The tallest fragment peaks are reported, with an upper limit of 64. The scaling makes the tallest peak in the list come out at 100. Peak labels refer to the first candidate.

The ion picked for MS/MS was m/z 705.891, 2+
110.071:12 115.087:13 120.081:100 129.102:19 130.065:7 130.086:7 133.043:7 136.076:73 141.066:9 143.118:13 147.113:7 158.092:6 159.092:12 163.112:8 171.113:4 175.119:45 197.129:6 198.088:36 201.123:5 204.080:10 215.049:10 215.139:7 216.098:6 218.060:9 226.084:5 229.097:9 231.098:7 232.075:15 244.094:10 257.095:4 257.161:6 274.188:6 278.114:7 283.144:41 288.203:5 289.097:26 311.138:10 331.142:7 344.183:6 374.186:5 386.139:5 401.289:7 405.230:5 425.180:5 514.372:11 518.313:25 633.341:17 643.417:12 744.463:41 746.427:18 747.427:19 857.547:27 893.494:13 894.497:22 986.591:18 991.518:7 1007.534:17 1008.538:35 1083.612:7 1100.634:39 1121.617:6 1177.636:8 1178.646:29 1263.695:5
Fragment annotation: {"y1 +R": 175.12, "y2 +L": 288.20, "y3 +L": 401.29, "y4 +I": 514.37, "y5 +E": 643.42, "y6 +T": 744.46, "y7 +L": 857.55, "y8 +E": 986.59, "y9 +N": 1100.63, "y10 +Y": 1263.70, "b2 +FY": 311.14, "b3 +N": 425.18, "y1-NH3": 158.09, "y9-NH3": 1083.61, "a2": 283.14, "internal LT-H2O": 197.13, "internal LT": 215.14, "internal NE-CO": 216.10, "internal NE-H2O": 226.08, "internal TE": 231.10, "internal NE": 244.09, "internal YN": 278.11, "internal ELT": 344.18, "imm F": 120.08, "imm Y": 136.08}
Suggested sequence: FYNELTEILLR
Assignment confidence: 90%
Modified residues: none; Cleavages seen: 10 of 10; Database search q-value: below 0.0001; Observed mass: 1409.767 Da
Further peaks fit a co-eluting peptide: AC[Carbamidomethyl]GLNFIDLMVR (2+), giving b2 232.08, y2 274.19, b3 289.10, y3 405.23, y4 518.31, y5 633.34, y6 746.43, y7 893.49, y8 1007.53, y10 1177.64

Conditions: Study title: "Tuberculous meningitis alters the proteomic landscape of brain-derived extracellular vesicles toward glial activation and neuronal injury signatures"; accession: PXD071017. Sample: Oryctolagus cuniculus. Recorded for this sample: material: brain-derived extracellular vesicles. The enzyme used for digestion was trypsin. Data acquired on Orbitrap Exploris 240.